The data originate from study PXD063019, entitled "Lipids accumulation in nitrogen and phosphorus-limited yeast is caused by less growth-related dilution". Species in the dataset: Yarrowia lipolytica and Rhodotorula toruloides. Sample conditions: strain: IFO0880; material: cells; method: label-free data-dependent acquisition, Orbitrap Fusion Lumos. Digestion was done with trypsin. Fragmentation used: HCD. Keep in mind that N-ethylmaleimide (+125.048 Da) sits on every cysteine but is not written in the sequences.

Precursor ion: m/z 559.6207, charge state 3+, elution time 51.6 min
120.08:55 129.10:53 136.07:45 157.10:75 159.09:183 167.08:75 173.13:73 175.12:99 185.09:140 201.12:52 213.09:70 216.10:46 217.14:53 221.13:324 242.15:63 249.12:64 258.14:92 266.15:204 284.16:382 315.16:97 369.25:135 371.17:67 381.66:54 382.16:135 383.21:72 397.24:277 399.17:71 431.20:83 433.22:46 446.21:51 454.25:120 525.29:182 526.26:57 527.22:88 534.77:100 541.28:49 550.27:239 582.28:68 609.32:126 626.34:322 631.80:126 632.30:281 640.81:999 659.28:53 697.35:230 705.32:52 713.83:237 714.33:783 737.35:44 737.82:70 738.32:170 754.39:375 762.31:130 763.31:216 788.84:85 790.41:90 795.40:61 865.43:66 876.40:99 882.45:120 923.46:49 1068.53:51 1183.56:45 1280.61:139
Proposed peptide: PSVIPDWQQTAAHAR
Certainty: very strong
Also possible: nothing close
Modifications: none | Theoretical neutral mass: 1675.8431 Da | Error: -1.7 ppm | Backbone bonds with an ion: 13 of 14 | Observed mass: 1675.840 Da
Interpreted peaks:
  640.81 y11++
  284.16 b3
  754.39 y7
  626.34 y6
  632.30 y11-NH3++
  397.24 b4
  697.35 y12++
  266.15 b3-H2O
  159.09 immonium W
  525.29 y5
  185.09 b2
  1280.61 y11
  369.25 a4
  609.32 b6
  631.80 y11-H2O++
  882.45 y8
  454.25 y4
  534.77 y9++
  175.12 y1
  790.41 y14++
  527.22 internal PDWQ
  167.08 b2-H2O
  157.10 a2
  383.21 y3
  399.17 internal PDW
  213.09 internal PD
  865.43 y8-NH3
  795.40 b7
  526.26 y9-NH3++
  1068.53 y9
  923.46 b8
  433.22 y8-NH3++
  1183.56 y10